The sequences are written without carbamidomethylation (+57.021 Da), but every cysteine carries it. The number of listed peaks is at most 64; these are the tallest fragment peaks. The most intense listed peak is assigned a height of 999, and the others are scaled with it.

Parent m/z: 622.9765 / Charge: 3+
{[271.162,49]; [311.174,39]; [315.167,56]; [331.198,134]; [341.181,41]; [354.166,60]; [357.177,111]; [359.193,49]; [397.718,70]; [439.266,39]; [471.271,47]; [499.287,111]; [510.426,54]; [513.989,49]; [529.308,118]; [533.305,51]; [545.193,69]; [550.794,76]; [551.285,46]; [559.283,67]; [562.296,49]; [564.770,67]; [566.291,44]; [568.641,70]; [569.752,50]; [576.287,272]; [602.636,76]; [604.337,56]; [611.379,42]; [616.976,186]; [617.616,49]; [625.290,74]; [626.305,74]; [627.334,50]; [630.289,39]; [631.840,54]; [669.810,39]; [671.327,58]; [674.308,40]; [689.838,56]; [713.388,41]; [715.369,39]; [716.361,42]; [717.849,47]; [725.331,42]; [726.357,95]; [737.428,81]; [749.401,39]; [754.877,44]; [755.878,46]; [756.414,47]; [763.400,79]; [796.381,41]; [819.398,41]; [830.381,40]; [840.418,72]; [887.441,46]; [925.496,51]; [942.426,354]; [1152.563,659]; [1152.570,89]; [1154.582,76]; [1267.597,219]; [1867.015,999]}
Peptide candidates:
  TSGLGIADPIAT[-18.0106]NDTPEGR	doubtful, 35%
Observed mass: 1865.908 Da
Annotation:
m/z 315.167: int SGLG
m/z 331.198: a4+
m/z 341.181: b4-H2O+
m/z 357.177: int GIAD
m/z 359.193: b4+
m/z 529.308: b6+
m/z 559.283: y5+
m/z 616.976: precursor-H2O+++
m/z 625.290: y12-H2O++
m/z 669.810: y13++
m/z 674.308: y6+
m/z 715.369: b8+
m/z 717.849: y14-NH3++
m/z 726.357: y14++
m/z 754.877: y15++
m/z 925.496: b10+
m/z 942.426: y9+
m/z 1152.563: y11+
m/z 1267.597: y12+

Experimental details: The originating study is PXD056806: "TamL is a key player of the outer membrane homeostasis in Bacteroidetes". Material from Flavobacterium johnsoniae was analysed. Sample details: medium: CYE medium. Proteolytic enzyme: trypsin. Instrument = timsTOF Pro.